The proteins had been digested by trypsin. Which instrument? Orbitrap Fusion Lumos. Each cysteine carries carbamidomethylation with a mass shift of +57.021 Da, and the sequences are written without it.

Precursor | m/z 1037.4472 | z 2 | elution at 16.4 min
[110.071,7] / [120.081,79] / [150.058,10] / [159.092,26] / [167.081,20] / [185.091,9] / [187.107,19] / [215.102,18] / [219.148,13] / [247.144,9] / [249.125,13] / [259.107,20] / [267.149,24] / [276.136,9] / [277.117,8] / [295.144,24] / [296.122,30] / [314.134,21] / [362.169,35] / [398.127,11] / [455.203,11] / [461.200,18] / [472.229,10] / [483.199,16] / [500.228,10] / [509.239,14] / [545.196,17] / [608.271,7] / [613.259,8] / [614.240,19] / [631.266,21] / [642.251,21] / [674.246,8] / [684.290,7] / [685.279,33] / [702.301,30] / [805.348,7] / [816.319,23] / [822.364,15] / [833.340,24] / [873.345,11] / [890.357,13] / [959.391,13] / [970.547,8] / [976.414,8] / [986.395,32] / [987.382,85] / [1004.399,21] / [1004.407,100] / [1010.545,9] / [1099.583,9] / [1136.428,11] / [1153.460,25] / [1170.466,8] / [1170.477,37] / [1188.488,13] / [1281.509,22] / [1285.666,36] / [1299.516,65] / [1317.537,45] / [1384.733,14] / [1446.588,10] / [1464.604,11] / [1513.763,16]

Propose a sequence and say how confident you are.
1. QSFHMAMGNPSEFFVDVM - near certain

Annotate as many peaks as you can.
110.071 Imm-H | 120.081 Imm-F | 150.058 y1 | 167.081 internal PS-H2O | 185.091 internal PS | 187.107 internal VD-CO | 215.102 internal VD | 219.148 internal FV-CO | 247.144 internal FV | 249.125 y2 | 259.107 internal EF-H2O | 267.149 internal FF-CO | 277.117 internal EF | 295.144 internal FF | 296.122 internal PSE-H2O | 314.134 internal PSE | 362.169 internal FVD | 461.200 internal PSEF | 472.229 a4 | 483.199 b4-NH3 | 500.228 b4 | 509.239 internal FFVD | 608.271 internal PSEFF | 613.259 b5-H2O | 614.240 b5-NH3 | 631.266 b5 | 684.290 b6-H2O | 685.279 b6-NH3 | 702.301 b6 | 805.348 a7 | 816.319 b7-NH3 | 833.340 b7 | 873.345 b8-NH3 | 890.357 b8 | 976.414 a9 | 986.395 b9-H2O | 987.382 b9-NH3 | 1004.407 b9 | 1170.477 b11-H2O | 1188.488 b11 | 1299.516 b12-H2O | 1317.537 b12 | 1446.588 b13-H2O | 1464.604 b13

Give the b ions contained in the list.
b4, b5, b6, b7, b8, b9, b11, b12 and b13.

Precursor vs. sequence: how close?
The computed m/z is 1037.4470; the error is therefore +0.2 ppm.

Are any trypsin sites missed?
No.

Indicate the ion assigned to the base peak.
m/z 1004.407 is assigned as b9, that is, the first 9 residues (QSFHMAMGN), charge 1+.